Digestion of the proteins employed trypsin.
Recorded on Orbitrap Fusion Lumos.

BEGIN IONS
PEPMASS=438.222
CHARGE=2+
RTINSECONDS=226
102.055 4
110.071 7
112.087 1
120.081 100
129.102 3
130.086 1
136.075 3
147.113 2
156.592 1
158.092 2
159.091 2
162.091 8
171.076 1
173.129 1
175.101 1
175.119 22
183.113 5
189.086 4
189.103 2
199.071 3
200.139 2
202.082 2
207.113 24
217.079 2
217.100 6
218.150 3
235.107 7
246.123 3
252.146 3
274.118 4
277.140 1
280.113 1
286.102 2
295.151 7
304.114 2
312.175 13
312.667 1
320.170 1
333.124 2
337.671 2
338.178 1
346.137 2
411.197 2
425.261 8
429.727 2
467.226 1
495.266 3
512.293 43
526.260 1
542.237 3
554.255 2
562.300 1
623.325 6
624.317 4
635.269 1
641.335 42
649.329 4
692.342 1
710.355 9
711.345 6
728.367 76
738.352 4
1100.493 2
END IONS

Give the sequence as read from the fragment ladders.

The precursor ion (m/z 438.222, charge 2+) has a neutral mass of 874.429 Da.

y ladder as read from the C-terminus, with water plus a proton (19.018) as the base:
y1 175.119: +156.101 = R
y2 312.175: +137.056 = H
y3 425.261: +113.086 = L/I
y4 512.293: +87.032 = S
y5 641.335: +129.042 = E
y6 728.367: +87.032 = S
From the end of the y ladder to the whole peptide (MH+): 147.07 = F

With a calculated mass of 874.430 Da, FSESLHR is the matched peptide. Telling L from I takes more than these masses.

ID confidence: 0.99
What each peak is:
175.119 y1+
312.175 y2+
425.261 y3+
512.293 y4+
641.335 y5+
728.367 y6+
235.107 b2+
158.092 y1-NH3+
295.151 y2-NH3+
495.266 y4-NH3+
623.325 y5-H2O+
710.355 y6-H2O+
711.345 y6-NH3+
346.137 b3-H2O+
207.113 a2+
286.102 internal-SES-H2O
304.114 internal-SES
467.226 internal-ESLH
102.055 Imm-E
110.071 Imm-H
112.087 Imm-R-NH3
120.081 Imm-F